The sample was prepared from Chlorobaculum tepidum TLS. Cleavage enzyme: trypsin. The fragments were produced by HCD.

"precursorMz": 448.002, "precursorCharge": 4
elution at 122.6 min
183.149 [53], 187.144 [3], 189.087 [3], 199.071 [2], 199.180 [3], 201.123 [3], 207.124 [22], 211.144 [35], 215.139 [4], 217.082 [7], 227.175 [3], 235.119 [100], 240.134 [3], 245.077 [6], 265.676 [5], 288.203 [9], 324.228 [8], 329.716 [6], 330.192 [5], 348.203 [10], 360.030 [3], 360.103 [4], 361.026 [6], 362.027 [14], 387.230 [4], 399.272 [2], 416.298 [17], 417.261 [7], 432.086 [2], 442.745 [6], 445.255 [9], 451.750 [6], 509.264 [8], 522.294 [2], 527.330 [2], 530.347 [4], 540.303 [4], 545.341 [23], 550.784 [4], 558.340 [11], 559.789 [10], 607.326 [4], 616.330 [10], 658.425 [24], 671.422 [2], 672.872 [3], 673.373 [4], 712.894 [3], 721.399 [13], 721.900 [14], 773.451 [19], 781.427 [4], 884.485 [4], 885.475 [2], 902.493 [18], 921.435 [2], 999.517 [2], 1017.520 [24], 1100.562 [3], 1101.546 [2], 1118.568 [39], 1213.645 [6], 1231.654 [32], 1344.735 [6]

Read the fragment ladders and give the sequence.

From precursor m/z 448.002 and charge 4+, the neutral mass comes to 1787.979 Da.

y ladder, starting at 19.018 for water plus a proton, read from the C-terminus:
y2 288.203: +269.185 = tentatively L/I + R, order unknown
y3 416.298: +128.095 = K
y4 545.341: +129.043 = E
y5 658.425: +113.084 = L/I
y6 773.451: +115.026 = D
y7 902.493: +129.042 = E
y8 1017.520: +115.027 = D
y9 1118.568: +101.048 = T
y10 1231.654: +113.086 = L/I
y11 1344.735: +113.081 = L/I
MH+ minus the last y ion: 444.25 = an open gap

b ladder, read from the N-terminal end, beginning with a proton (1.007):
b2 211.144: +210.137 = tentatively L/I + P, order unknown
b3 348.203: +137.059 = H
b4 445.255: +97.052 = P
b5 558.340: +113.085 = L/I
b6 671.422: +113.082 = L/I

That gives [210.137]HPLLTDEDLEK[269.185]; these steps do not settle the rest. Any L could be I.

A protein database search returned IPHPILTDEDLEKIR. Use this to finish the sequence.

210.137: IP, 210.137 by calculation
269.185: IR, 269.185 by calculation
Calculated mass 1787.978 Da; observed 1787.979 Da.

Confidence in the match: very high
Peaks accounted for: 183.149 -> a2, 187.144 -> internal-LT-CO, 189.087 -> internal-TD-CO, 199.071 -> internal-TD-H2O, 199.180 -> internal-IL-CO, 207.124 -> internal-PH-CO, 211.144 -> b2, 215.139 -> internal-LT, 217.082 -> internal-TD, 227.175 -> internal-IL, 235.119 -> internal-PH, 245.077 -> internal-DE, 288.203 -> y2, 324.228 -> internal-PIL, 329.716 -> y5 2+, 330.192 -> b3-H2O, 348.203 -> b3, 360.103 -> internal-DED, 387.230 -> y6 2+, 399.272 -> y3-NH3, 416.298 -> y3, 417.261 -> a4, 442.745 -> y7-H2O 2+, 445.255 -> b4, 451.750 -> y7 2+, 509.264 -> y8 2+, 527.330 -> y4-H2O, 530.347 -> a5, 540.303 -> internal-PILTD, 545.341 -> y4, 550.784 -> y9-H2O 2+, 558.340 -> b5, 559.789 -> y9 2+, 607.326 -> y10-H2O 2+, 616.330 -> y10 2+, 658.425 -> y5, 671.422 -> b6, 672.872 -> y11 2+, 673.373 -> y11 2+ isotope, 721.399 -> y12 2+, 721.900 -> y12 2+ isotope, 773.451 -> y6, 884.485 -> y7-H2O, 885.475 -> y7-NH3, 902.493 -> y7, 999.517 -> y8-H2O, 1017.520 -> y8, 1100.562 -> y9-H2O, 1101.546 -> y9-NH3, 1118.568 -> y9, 1213.645 -> y10-H2O, 1231.654 -> y10, 1344.735 -> y11